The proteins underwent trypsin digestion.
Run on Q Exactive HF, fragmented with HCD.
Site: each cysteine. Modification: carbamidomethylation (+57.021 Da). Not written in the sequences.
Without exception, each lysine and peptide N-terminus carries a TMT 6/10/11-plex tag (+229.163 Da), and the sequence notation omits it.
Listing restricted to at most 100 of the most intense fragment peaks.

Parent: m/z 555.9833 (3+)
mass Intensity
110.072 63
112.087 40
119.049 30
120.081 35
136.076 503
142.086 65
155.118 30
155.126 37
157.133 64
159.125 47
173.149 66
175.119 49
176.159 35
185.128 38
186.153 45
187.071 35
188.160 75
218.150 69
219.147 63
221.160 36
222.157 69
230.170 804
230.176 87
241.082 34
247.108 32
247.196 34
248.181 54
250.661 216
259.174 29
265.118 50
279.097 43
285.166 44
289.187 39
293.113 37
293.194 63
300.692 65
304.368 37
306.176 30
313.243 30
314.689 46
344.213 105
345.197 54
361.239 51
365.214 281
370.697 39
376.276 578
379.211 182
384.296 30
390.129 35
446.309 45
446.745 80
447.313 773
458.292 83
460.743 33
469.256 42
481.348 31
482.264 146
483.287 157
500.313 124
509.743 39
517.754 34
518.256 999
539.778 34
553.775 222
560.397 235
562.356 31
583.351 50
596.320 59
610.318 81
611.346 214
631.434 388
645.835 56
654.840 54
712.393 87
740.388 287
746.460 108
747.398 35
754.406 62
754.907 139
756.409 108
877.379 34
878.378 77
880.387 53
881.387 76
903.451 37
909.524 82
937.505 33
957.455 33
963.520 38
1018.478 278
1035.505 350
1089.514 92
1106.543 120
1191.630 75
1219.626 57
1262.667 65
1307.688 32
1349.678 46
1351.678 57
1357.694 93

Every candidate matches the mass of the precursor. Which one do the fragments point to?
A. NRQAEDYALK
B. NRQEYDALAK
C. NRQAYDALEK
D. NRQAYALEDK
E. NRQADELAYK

Candidate B.

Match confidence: 99%
Annotated peaks: 376.276 = y1; 447.313 = y2; 560.397 = y3; 631.434 = y4; 746.460 = y5; 909.524 = y6; 344.213 = b1; 500.313 = b2; 250.661 = b2(2+); 314.689 = b3(2+); 379.211 = b4(2+); 460.743 = b5(2+); 1035.505 = b6; 518.256 = b6(2+); 1106.543 = b7; 553.775 = b7(2+); 1219.626 = b8; 610.318 = b8(2+); 645.835 = b9(2+); 483.287 = b2-NH3; 611.346 = b3-NH3; 306.176 = b3-NH3(2+); 740.388 = b4-NH3; 370.697 = b4-NH3(2+); 903.451 = b5-NH3; 1018.478 = b6-NH3; 509.743 = b6-NH3(2+); 1089.514 = b7-NH3; 1191.630 = a8; 157.133 = int AL-CO; 185.128 = int AL; 187.071 = int DA; 265.118 = int EY-CO; 279.097 = int YD; 285.166 = int RQ; 293.113 = int EY; 112.087 = imm R-NH3; 136.076 = imm Y; 230.170 = whole tag